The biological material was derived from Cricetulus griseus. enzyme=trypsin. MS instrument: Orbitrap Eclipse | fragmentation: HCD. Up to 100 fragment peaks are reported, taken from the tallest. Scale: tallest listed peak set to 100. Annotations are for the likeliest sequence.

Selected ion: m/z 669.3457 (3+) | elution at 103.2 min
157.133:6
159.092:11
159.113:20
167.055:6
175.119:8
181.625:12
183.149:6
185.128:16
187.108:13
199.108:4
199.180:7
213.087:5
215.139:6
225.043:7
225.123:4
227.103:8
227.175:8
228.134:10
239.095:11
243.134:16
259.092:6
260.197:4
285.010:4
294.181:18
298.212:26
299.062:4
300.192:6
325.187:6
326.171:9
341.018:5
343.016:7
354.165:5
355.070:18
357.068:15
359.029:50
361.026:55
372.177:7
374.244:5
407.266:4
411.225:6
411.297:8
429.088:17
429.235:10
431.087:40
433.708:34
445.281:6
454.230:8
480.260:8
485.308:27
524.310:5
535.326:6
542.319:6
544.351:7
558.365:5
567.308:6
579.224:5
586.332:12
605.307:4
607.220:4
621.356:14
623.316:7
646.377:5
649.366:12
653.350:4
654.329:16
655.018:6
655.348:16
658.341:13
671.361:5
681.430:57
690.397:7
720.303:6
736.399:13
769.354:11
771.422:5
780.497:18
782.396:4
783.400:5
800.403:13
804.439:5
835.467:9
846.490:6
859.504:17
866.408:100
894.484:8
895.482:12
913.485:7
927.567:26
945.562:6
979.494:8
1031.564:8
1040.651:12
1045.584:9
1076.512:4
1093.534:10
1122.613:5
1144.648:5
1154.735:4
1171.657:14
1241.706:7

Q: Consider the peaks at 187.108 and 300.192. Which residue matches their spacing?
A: The two peaks differ by 113.084; this matches leucine or isoleucine (L/I), residue mass 113.084.

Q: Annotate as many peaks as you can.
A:
  260.197 y2
  407.266 y3
  654.329 y5
  769.354 y6
  866.408 y7
  433.708 y7^2
  979.494 y8
  1093.534 y9
  187.108 b2
  300.192 b3
  429.235 b4
  542.319 b5
  671.361 b6
  800.403 b7
  913.485 b8
  1076.512 y9-NH3
  411.225 b4-H2O
  524.310 b5-H2O
  653.350 b6-H2O
  782.396 b7-H2O
  895.482 b8-H2O
  1122.613 b10-H2O
  159.113 a2
  325.187 internal NLP
  326.171 internal LPD
  354.165 internal ELE-H2O
  372.177 internal ELE
  607.220 internal PDSC[Carbamidomethyl]F
  720.303 internal PDSC[Carbamidomethyl]FL

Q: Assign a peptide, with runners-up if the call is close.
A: SVIELEELNLPDSC[Carbamidomethyl]FLK, probability 99%
Probable co-eluting peptide: GHDITVLVPEVSLLLGESK [z=3] - b6 623.316, y6 646.377, b7 736.399, b8 835.467, y8 846.490, y9 945.562, y11 1171.657